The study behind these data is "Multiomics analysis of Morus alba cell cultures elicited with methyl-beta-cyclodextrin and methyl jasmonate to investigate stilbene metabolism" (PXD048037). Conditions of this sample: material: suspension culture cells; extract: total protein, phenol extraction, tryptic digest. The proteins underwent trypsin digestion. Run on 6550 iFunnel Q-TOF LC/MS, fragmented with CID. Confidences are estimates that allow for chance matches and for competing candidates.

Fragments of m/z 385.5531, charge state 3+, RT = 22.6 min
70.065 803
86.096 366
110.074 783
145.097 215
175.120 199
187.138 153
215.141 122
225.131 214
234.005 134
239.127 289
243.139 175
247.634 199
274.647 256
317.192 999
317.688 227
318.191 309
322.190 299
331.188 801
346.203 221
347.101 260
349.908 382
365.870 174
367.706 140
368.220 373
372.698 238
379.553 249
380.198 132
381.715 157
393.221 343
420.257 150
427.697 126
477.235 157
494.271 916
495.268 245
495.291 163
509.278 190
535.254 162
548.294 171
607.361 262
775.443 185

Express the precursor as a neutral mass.
That works out to 1153.637 Da: (m/z − 1.00728) × 3.

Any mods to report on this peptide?
No.

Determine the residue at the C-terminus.
The residue is arginine (R).

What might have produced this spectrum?
HNKPAITAFR
Estimated confidence: 99%

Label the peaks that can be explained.
y1	175.120
y2	322.190
y3	393.221
y4	494.271
y5	607.361
y7	775.443
b3	380.198
b5	548.294
b5++	274.647
b6++	331.188
b7++	381.715
y4-NH3++	239.127
precursor-H2O+++	379.553
imm(P)	70.065
imm(L/I)	86.096
imm(H)	110.074

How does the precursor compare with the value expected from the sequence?
Using the theoretical m/z of 385.5525, one obtains an error of +1.6 ppm.

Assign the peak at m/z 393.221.
The peak at m/z 393.221 is y3: the last 3 residues (AFR), charge 1+.

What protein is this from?
Hsp70-binding protein 1 (L484_009458, W9RWP5, Morus notabilis), residues 172 to 181.

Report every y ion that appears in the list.
y1, y2, y3, y4, y5 and y7.